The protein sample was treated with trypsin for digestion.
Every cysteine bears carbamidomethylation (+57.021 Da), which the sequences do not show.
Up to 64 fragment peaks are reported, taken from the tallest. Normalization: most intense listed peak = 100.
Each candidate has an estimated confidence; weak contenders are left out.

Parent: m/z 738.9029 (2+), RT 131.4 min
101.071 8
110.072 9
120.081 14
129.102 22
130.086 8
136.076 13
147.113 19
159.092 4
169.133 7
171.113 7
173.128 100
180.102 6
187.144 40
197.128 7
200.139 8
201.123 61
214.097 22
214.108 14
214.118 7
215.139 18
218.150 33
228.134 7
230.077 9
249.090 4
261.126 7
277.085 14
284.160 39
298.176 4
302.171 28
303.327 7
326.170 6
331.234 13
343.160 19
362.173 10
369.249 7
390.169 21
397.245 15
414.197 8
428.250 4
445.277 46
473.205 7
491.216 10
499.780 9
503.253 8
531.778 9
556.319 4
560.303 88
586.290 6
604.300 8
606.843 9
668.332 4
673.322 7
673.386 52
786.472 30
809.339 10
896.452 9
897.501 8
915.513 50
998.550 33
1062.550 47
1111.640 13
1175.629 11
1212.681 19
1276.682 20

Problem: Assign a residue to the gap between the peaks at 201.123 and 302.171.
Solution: Gap: 101.048 | Match: threonine (T) | Residue mass: 101.048

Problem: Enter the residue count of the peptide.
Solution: Residues: 13.

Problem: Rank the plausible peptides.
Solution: TVTLM[Oxidation]ELIN[Deamidated]NIAK - high

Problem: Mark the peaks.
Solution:
| m/z | ion |
|---|---|
| 129.10 | y1-H2O |
| 130.09 | y1-NH3 |
| 147.11 | y1 |
| 173.13 | a2 |
| 187.14 | TL-CO internal |
| 197.13 | TL-H2O internal |
| 200.14 | y2-H2O |
| 201.12 | b2 |
| 215.14 | TL internal |
| 218.15 | y2 |
| 228.13 | NI internal |
| 230.08 | N[Deamidated]N internal |
| 249.09 | M[Oxidation]E-CO internal |
| 261.13 | LM[Oxidation] internal |
| 277.09 | M[Oxidation]E internal |
| 284.16 | b3-H2O |
| 302.17 | b3 |
| 331.23 | y3 |
| 343.16 | IN[Deamidated]N internal |
| 362.17 | TLM[Oxidation] internal |
| 390.17 | LM[Oxidation]E internal |
| 397.25 | b4-H2O |
| 414.20 | N[Deamidated]NIA internal |
| 428.25 | y4-NH3 |
| 445.28 | y4 |
| 491.22 | TLM[Oxidation]E internal |
| 499.78 | y9-CH4SO(2+) |
| 503.25 | LM[Oxidation]EL internal |
| 531.78 | y9(2+) |
| 560.30 | y5 |
| 673.32 | b6-H2O |
| 673.39 | y6 |
| 786.47 | y7 |
| 897.50 | y8-H2O |
| 915.51 | y8 |
| 998.55 | y9-CH4SO |
| 1062.55 | y9 |
| 1111.64 | y10-CH4SO |
| 1175.63 | y10 |
| 1212.68 | y11-CH4SO |
| 1276.68 | y11 |

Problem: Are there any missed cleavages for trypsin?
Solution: None were missed.